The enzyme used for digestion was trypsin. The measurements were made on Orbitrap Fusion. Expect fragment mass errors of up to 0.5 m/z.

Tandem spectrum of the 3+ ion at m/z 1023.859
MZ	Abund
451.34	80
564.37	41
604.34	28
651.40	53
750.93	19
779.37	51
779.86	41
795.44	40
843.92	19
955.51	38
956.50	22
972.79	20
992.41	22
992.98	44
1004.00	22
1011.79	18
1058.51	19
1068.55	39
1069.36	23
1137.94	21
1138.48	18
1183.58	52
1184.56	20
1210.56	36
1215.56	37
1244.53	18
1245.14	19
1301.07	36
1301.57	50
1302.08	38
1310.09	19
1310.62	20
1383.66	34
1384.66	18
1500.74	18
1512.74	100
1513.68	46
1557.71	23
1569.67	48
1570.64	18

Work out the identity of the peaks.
[(451.34, "y1 +K[TMTpro]"), (564.37, "y2 +L"), (651.40, "y3 +S"), (795.44, "y5 +GS"), (955.51, "y6 +C[Carbamidomethyl]"), (1068.55, "y7 +L"), (1215.56, "y8 +F"), (1500.74, "y11 +PST"), (750.93, "y11^2"), (1557.71, "y12 +G"), (779.37, "y12^2"), (843.92, "y13^2 +E"), (604.34, "b3 +[TMTpro]-VTV"), (1183.58, "b9"), (1383.66, "b11 +SL"), (1512.74, "b12 +E"), (1569.67, "b13 +G"), (1058.51, "b18^2"), (1137.94, "b19^2 +C[Carbamidomethyl]"), (1210.56, "b21^2 +GS"), (1310.62, "b23^2 +SL"), (992.41, "b17-H2O^2"), (1244.53, "b22-H2O^2"), (1301.07, "b23-H2O^2"), (956.50, "y6 iso1"), (1069.36, "y7 iso1"), (1184.56, "b9 iso1"), (1384.66, "b11 iso1"), (1513.68, "b12 iso1"), (1570.64, "b13 iso1")]

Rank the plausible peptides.
#1 [TMTpro]-VTVSC[Carbamidomethyl]SGGMSLEGPSTFLC[Carbamidomethyl]GSSLK[TMTpro] 0.99

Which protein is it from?
Complement component C7 (C7, A0A1D5Q0A8), residues 667 to 690; it is shared, with other genes numbering 1.

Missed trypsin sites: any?
The peptide contains none.

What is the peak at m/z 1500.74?
Peak m/z 1500.74 -> y11: the last 11 residues (PSTFLCGSSLK), charge 1+.

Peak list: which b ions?
b3, b9, b11, b12, b13, b18, b19, b21 and b23.